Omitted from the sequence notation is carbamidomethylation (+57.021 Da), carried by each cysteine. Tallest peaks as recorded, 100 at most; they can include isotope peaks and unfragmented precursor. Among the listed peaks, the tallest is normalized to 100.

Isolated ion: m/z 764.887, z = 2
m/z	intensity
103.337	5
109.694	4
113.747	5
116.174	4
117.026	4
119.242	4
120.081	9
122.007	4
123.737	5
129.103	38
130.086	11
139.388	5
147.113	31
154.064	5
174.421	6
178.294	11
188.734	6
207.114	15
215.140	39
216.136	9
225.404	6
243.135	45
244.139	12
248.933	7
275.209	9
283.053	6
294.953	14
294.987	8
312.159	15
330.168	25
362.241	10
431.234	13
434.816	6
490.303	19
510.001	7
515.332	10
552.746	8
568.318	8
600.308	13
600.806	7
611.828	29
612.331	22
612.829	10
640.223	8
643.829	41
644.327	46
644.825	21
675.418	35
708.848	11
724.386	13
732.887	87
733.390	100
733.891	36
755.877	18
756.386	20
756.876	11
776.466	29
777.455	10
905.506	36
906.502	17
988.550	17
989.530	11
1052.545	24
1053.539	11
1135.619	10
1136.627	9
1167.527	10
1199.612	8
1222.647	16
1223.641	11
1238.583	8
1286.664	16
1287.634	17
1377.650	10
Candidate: LESFM[+15.9949]ETGKGASKK (high)
Monoisotopic mass: 1527.7603 Da; Explained intensity: 75%; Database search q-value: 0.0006; Source protein: Interferon-inducible double-stranded RNA-dependent protein kinase activator A (PRKRA, O75569); Position in protein: 165-178; Taxon: Homo sapiens; Neutral mass: 1527.759 Da
Labelled peaks: 147.11 [y1], 275.21 [y2], 362.24 [y3], 490.30 [y5], 675.42 [y7], 776.47 [y8], 905.51 [y9], 1052.55 [y10], 1199.61 [y11], 600.31 [y11++], 643.83 [y12++], 243.14 [b2], 330.17 [b3], 1167.53 [b11], 129.10 [y1-H2O], 130.09 [y1-NH3], 988.55 [y10-CH4SO], 1135.62 [y11-CH4SO], 1222.65 [y12-CH4SO], 611.83 [y12-CH4SO++], 312.16 [b3-H2O], 215.14 [a2], 732.89 [p-CH4SO++], 755.88 [p-H2O++], 216.14 [internal-SK], 120.08 [Imm-F], 244.14 [b2 isotope], 600.81 [y11++ isotope], 612.33 [y12-CH4SO++ isotope], 612.83 [y12-CH4SO++ 2nd isotope], 644.33 [y12++ isotope], 644.83 [y12++ 2nd isotope], 733.39 [p-CH4SO++ isotope], 733.89 [p-CH4SO++ 2nd isotope], 906.50 [y9 isotope], 1053.54 [y10 isotope], 1136.63 [y11-CH4SO isotope], 1223.64 [y12-CH4SO isotope]

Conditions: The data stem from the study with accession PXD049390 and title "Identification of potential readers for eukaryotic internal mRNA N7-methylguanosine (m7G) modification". The sample was sourced from Homo sapiens. Sample conditions: strain: HepG2; material: cell lysate; extract: biotinylated RNA probe streptavidin pull-down; fraction: gel band 06. Cleavage enzyme: trypsin. Measurements were performed with Orbitrap Fusion Lumos as the instrument.